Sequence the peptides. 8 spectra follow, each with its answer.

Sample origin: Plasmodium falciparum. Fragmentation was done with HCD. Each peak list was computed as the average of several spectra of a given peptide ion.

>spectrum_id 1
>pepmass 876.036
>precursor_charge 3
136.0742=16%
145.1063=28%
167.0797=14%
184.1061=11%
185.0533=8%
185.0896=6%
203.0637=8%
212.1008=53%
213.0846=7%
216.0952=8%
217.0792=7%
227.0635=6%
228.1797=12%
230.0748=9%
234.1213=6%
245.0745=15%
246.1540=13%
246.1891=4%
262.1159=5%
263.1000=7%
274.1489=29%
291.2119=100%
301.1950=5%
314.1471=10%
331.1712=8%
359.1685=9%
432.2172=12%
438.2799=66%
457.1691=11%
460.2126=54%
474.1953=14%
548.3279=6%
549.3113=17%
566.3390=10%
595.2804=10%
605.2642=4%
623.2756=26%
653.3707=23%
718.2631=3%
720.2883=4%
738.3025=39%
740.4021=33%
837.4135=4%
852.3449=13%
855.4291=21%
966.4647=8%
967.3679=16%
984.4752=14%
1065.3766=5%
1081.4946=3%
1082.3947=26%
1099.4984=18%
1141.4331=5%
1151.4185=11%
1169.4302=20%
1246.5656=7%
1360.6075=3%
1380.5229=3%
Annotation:
y1 +K(itraq4) 291.2119
y2 +F 438.2799
y3 +Q 566.3390
y4 +S 653.3707
y5 +S 740.4021
y6 +D 855.4291
y7 +E 984.4752
y8 +D 1099.4984
y9 +F 1246.5656
y10 +N 1360.6075
b1 +(itraq4)-E 274.1489
b2 +G 331.1712
b3 +E 460.2126
b4 +Y 623.2756
b5 +D 738.3025
b6 +N 852.3449
b7 +D 967.3679
b8 +D 1082.3947
b9 +S 1169.4302
b11 +PN 1380.5229
y3-H2O 548.3279
y3-NH3 549.3113
y6-H2O 837.4135
y7-H2O 966.4647
y8-H2O 1081.4946
b4-H2O 605.2642
b5-H2O 720.2883
b8-NH3 1065.3766
b9-H2O 1151.4185
a1 246.1540
a3 432.2172
a4 595.2804
a9 1141.4331
int(SP-H2O) 167.0797
int(PN-CO) 184.1061
int(DS-H2O) 185.0533
int(SP) 185.0896
int(DS) 203.0637
int(PN) 212.1008
int(SQ) 216.0952
int(DE-CO) 217.0792
int(DE-H2O) 227.0635
int(DN) 230.0748
int(NF-CO) 234.1213
int(DE) 245.0745
int(NF) 262.1159
int(FD) 263.1000
int(PNF) 359.1685
int(PNFD) 474.1953
int(PNFDED) 718.2631
immonium Y 136.0742
tag ion 145.1063
Candidate: (itraq4)-EGEYDNDDSPNFDEDSSQFK(itraq4)
Probability correct: 0.99
Explained intensity: 95% | Cleavages seen: 19 of 19

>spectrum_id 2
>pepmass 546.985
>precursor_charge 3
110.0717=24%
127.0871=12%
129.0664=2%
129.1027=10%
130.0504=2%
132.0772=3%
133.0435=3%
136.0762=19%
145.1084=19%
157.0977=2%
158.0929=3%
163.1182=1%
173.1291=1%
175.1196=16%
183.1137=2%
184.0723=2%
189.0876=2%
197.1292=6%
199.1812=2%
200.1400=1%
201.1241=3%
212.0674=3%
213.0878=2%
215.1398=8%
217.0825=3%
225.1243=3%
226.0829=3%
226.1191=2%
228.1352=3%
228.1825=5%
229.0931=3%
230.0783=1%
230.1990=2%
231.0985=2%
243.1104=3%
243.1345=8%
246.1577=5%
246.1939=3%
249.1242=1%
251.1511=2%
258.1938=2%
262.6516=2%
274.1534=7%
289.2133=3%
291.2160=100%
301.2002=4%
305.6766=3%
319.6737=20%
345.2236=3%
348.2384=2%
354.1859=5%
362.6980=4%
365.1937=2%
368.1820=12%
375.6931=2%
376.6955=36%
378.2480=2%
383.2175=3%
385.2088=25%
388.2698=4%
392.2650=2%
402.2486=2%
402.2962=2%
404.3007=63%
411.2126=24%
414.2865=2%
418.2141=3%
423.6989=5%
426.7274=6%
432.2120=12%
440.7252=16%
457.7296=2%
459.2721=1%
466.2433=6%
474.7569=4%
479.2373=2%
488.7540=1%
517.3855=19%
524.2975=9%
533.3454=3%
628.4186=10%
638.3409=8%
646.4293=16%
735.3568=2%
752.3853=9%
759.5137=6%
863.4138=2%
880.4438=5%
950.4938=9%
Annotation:
y1 +K(itraq4) 291.2160
y2 +L 404.3007
y3 +I 517.3855
y4 +E 646.4293
y5 +L 759.5137
b1 +(itraq4)-E 274.1534
b2 +H 411.2126
b3 +L 524.2975
b3++ 262.6516
b4 +N 638.3409
b4++ 319.6737
b5 +N 752.3853
b5++ 376.6955
b6 +Q 880.4438
b6++ 440.7252
y4-H2O 628.4186
b5-NH3 735.3568
b5-NH3++ 368.1820
b6-NH3 863.4138
b6-NH3++ 432.2120
b7-NH3++ 488.7540
a1 246.1577
a2 383.2175
int(LN-CO) 200.1400
int(LE-CO) 215.1398
int(LE-H2O) 225.1243
int(LN) 228.1352
int(NN) 229.0931
int(NQ) 243.1104
int(LE) 243.1345
int(HL) 251.1511
int(HLN) 365.1937
int(HLNN) 479.2373
immonium H 110.0717
tag ion 145.1084
Candidate: (itraq4)-EHLNNQLEILK(itraq4)
Probability correct: 0.99
Explained intensity: 67% | Cleavages seen: 10 of 10

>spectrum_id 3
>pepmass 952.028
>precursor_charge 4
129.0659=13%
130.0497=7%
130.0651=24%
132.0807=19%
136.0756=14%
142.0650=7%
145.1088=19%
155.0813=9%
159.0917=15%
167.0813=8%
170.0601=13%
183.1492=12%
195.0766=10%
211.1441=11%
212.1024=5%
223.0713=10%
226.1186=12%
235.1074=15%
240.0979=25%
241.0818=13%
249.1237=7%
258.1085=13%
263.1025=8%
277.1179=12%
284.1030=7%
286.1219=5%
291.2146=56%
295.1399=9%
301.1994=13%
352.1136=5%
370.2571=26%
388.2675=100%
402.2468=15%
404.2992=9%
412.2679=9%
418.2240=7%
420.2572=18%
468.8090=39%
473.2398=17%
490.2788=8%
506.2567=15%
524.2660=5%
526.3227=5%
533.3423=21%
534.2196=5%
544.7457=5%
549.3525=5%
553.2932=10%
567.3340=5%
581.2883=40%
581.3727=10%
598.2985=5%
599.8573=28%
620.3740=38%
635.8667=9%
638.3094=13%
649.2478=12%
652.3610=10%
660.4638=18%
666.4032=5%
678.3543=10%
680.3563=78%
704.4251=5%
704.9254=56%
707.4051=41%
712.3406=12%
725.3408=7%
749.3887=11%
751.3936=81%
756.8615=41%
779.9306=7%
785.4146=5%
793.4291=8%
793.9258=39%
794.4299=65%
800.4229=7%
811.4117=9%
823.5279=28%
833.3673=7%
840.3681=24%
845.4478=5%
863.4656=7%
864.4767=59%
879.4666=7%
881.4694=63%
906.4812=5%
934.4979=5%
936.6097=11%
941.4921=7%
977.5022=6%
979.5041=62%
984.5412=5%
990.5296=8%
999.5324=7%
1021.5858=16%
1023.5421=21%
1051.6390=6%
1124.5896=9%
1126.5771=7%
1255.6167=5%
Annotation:
y1 +K(itraq4) 291.2146
y2 +P 388.2675
y3 +K(itraq4) 660.4638
y4 +Y 823.5279
y4++ 412.2679
y5 +I 936.6097
y5++ 468.8090
y6 +D 1051.6390
y6++ 526.3227
y7++ +F 599.8573
y9++ +PI 704.9254
b3 +(itraq4)-FMT 524.2660
b4 +N 638.3094
b5 +S 725.3408
b6 +D 840.3681
b11++ 793.9258
b13++ +PQ 906.4812
b15++ +SV 999.5324
y2-H2O 370.2571
b3-H2O 506.2567
b11-NH3++ 785.4146
b14-NH3++ 941.4921
b15-H2O++ 990.5296
int(PIFD) 473.2398
int(IYK(itraq4)) 549.3525
int(PQSVW) 598.2985
int(PQSVWN) 712.3406
int(PIFDIY) 749.3887
immonium Y 136.0756
immonium W 159.0917
tag ion 145.1088
b11++ isotope 794.4299
Candidate: (itraq4)-FMTNSDFTLIK(itraq4)PQSVWNVPIFDIYK(itraq4)PK(itraq4)
Probability correct: 0.99
Explained intensity: 38% | Cleavages seen: 15 of 26

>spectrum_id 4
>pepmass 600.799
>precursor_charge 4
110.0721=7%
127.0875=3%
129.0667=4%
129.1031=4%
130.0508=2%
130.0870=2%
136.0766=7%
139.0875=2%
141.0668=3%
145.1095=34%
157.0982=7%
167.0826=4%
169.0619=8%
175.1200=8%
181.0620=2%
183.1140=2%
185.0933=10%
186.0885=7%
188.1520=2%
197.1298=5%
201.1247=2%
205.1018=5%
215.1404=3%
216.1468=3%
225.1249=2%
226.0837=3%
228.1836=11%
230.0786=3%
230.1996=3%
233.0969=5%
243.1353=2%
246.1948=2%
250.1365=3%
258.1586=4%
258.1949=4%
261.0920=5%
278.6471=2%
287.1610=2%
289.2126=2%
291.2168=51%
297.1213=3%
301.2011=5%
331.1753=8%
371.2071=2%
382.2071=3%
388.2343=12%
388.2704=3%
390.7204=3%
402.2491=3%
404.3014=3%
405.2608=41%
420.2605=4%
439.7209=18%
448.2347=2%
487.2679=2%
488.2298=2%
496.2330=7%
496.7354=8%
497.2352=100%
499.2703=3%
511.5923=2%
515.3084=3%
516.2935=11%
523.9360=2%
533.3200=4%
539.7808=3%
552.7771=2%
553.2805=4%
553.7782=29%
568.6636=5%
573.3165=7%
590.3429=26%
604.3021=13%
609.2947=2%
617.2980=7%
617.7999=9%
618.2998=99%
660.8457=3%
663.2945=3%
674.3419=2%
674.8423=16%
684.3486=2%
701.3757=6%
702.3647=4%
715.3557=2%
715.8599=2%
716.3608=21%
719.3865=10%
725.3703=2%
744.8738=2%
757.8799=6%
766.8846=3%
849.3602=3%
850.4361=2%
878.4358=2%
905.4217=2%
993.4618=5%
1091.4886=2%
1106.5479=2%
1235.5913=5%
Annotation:
y1 +K(itraq4) 291.2168
y2 +N 405.2608
y3 +Q 533.3200
y4 +G 590.3429
y5 +E 719.3865
b1 +(itraq4)-A 216.1468
b2 +D 331.1753
b4++ +C(cam)K(itraq4) 382.2071
b5 +D 878.4358
b5++ 439.7209
b6 +D 993.4618
b6++ 497.2352
b7 +I 1106.5479
b7++ 553.7782
b8 +E 1235.5913
b8++ 618.2998
b9++ +I 674.8423
b10++ +T 725.3703
y2-NH3 388.2343
y3-H2O 515.3084
y3-NH3 516.2935
y4-NH3 573.3165
y4-NH3++ 287.1610
y5-H2O 701.3757
y5-NH3 702.3647
b6-H2O++ 488.2298
b8-H2O++ 609.2947
b10-H2O++ 716.3608
b11-H2O++ 766.8846
a1 188.1520
a5 850.4361
int(GQ) 186.0885
int(IT-H2O) 197.1298
int(TM-CO) 205.1018
int(IT) 215.1404
int(IE-H2O) 225.1249
int(TM) 233.0969
int(IE) 243.1353
int(ME) 261.0920
int(DC(cam)K(itraq4)D) 663.2945
tag ion 145.1095
Candidate: (itraq4)-ADC(cam)K(itraq4)DDIEITTMEGQNK(itraq4)
Probability correct: 0.99
Explained intensity: 71% | Cleavages seen: 14 of 16

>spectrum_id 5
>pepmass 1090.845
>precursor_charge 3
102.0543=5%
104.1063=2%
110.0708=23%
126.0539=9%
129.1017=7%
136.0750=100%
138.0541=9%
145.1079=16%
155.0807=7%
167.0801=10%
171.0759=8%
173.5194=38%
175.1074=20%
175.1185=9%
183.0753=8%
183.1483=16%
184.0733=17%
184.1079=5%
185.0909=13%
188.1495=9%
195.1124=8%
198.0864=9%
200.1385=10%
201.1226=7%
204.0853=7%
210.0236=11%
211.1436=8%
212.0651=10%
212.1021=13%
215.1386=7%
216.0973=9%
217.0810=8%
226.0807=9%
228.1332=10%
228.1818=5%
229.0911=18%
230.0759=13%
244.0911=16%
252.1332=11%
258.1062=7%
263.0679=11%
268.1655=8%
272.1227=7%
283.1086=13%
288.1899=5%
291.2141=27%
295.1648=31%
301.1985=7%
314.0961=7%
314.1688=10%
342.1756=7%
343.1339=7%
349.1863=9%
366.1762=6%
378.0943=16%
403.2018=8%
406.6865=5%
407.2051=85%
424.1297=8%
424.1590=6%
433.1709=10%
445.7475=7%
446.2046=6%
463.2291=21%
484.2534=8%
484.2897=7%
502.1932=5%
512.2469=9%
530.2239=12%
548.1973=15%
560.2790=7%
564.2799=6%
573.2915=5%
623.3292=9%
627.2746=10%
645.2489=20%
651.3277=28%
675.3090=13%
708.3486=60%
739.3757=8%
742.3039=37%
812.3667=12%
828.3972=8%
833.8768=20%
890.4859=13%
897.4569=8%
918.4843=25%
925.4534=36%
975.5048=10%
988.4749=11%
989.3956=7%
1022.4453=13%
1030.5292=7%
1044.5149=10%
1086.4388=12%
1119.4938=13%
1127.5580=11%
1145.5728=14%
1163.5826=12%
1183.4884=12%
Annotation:
y2 +YL 295.1648
y8 989.3956
y9 +P 1086.4388
y10 +P 1183.4884
b2 +(itraq4)-FD 407.2051
b4 +PF 651.3277
b5 +G 708.3486
b7 +PI 918.4843
b8 +G 975.5048
b10 +TS 1163.5826
b19++ 1044.5149
y9-CH4SO 1022.4453
y10-CH4SO 1119.4938
b10-H2O 1145.5728
a4 623.3292
a7 890.4859
int(PPG) 252.1332
int(GPI) 268.1655
int(PPGP) 349.1863
int(DHL) 366.1762
int(DDM(ox)) 378.0943
int(PGYD) 433.1709
int(PDHL) 463.2291
int(PPPGY) 512.2469
int(PPGYD) 530.2239
int(PGYDD) 548.1973
int(PDHLP) 560.2790
int(PPPGYD) 627.2746
int(PPGYDD) 645.2489
immonium H 110.0708
immonium Y 136.0750
tag ion 145.1079
Candidate: (itraq4)-FDPFGPIGTSPPGPNPDHLPPPGYDDM(ox)YL
Probability correct: 0.90
Explained intensity: 47% | Cleavages seen: 10 of 28

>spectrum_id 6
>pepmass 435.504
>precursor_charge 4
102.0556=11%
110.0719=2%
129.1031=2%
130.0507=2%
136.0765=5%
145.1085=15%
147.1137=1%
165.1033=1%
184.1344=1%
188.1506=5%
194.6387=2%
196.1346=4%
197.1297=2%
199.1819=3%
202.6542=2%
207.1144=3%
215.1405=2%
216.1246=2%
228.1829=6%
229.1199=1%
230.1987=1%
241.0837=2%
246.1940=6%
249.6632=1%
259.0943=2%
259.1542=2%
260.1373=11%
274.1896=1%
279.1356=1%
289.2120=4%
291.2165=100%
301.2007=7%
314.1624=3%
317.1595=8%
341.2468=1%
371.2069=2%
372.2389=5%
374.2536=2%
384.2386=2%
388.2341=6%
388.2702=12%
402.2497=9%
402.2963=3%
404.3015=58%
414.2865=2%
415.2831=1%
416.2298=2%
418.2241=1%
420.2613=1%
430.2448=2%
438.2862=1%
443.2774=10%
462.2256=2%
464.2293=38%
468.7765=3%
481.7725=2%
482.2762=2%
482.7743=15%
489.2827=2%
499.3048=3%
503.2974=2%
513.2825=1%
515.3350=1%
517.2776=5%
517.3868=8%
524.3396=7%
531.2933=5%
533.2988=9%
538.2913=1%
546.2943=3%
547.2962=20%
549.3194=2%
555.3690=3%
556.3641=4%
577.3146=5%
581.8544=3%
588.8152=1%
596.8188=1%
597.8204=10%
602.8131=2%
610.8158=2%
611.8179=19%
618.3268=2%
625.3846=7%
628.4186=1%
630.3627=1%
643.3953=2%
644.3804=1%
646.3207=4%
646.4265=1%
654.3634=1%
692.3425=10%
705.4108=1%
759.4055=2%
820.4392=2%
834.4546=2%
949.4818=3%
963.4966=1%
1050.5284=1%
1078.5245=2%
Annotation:
y1 +K(itraq4) 291.2165
y2 +I 404.3015
y2++ 202.6542
y3 +I 517.3868
y4 +E 646.4265
y6++ +K(itraq4)E 524.3396
y7++ +D 581.8544
b1 +(itraq4)-D 260.1373
b2 +G 317.1595
b3 +F 464.2293
b4 +I 577.3146
b5 +D 692.3425
b6++ +K(itraq4) 482.7743
b7++ +E 547.2962
b8++ +E 611.8179
y1-NH3 274.1896
y4-H2O 628.4186
y6-H2O++ 515.3350
b7-H2O++ 538.2913
b8-H2O++ 602.8131
a4 549.3194
int(ID) 229.1199
int(EE-H2O) 241.0837
int(EE) 259.0943
int(K(itraq4)E-CO) 374.2536
int(K(itraq4)E-H2O) 384.2386
int(DK(itraq4)) 388.2341
int(K(itraq4)E) 402.2497
int(K(itraq4)EE-H2O) 513.2825
int(DK(itraq4)E) 517.2776
int(K(itraq4)EE) 531.2933
int(IDK(itraq4)E) 630.3627
int(K(itraq4)EEI) 644.3804
int(DK(itraq4)EE) 646.3207
immonium E 102.0556
tag ion 145.1085
Candidate: (itraq4)-DGFIDK(itraq4)EEIIK(itraq4)
Probability correct: 0.99
Explained intensity: 67% | Cleavages seen: 10 of 10

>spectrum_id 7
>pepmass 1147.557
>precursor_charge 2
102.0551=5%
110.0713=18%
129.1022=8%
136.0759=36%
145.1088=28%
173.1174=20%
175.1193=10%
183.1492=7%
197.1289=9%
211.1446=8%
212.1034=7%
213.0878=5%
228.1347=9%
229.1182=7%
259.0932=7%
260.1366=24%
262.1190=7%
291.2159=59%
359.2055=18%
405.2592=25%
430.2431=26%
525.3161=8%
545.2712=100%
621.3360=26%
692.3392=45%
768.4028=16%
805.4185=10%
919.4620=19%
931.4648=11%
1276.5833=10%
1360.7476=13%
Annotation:
y1 +K(itraq4) 291.2159
y2 +N 405.2592
y4 +SE 621.3360
y5 +F 768.4028
y6 +Y 931.4648
b1 +(itraq4)-D 260.1366
b2 +V 359.2055
b3 +A 430.2431
b4 +D 545.2712
b5 +F 692.3392
b6 +L 805.4185
b7 +N 919.4620
int(LN) 228.1347
int(VE) 229.1182
int(EE) 259.0932
immonium E 102.0551
immonium Y 136.0759
tag ion 145.1088
Candidate: (itraq4)-DVADFLNVEESYFSENK(itraq4)
Probability correct: 0.99
Explained intensity: 78% | Cleavages seen: 12 of 16

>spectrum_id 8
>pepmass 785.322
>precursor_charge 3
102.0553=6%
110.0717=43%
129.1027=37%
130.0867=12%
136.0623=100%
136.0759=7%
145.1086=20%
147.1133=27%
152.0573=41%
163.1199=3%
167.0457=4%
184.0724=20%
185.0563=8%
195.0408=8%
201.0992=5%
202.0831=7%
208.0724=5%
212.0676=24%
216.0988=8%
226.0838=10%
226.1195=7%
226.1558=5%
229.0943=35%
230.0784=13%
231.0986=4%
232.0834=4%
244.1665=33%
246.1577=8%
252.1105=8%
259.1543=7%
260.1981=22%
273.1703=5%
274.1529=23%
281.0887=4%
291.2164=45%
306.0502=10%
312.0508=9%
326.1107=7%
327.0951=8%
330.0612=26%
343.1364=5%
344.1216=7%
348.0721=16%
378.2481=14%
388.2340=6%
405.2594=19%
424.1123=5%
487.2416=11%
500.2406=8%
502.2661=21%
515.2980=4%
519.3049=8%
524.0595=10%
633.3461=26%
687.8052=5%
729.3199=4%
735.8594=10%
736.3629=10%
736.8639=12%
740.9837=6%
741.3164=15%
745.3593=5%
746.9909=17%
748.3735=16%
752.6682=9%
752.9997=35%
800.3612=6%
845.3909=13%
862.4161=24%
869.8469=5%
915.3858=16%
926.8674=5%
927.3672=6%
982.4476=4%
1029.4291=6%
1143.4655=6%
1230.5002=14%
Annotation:
y1 +K(itraq4) 291.2164
y2 +N 405.2594
y3 +N 519.3049
y4 +N 633.3461
y5 +D 748.3735
y6 +N 862.4161
y7++ +H 500.2406
b1 +(itraq4)-E 274.1529
b3 +ID 502.2661
y2-NH3 388.2340
y6-NH3 845.3909
y7-NH3 982.4476
b6-H3PO4 800.3612
b7-H3PO4 915.3858
b8-H3PO4 1029.4291
b9-H3PO4 1143.4655
a1 246.1577
p-H3PO4+++ 752.6682
int(NNN) 343.1364
int(DNN) 344.1216
immonium E 102.0553
immonium H 110.0717
tag ion 145.1086
Candidate: (itraq4)-EIDS(ph)NDDNNNHNDNNNK(itraq4)
Probability correct: 0.99
Explained intensity: 32% | Cleavages seen: 9 of 16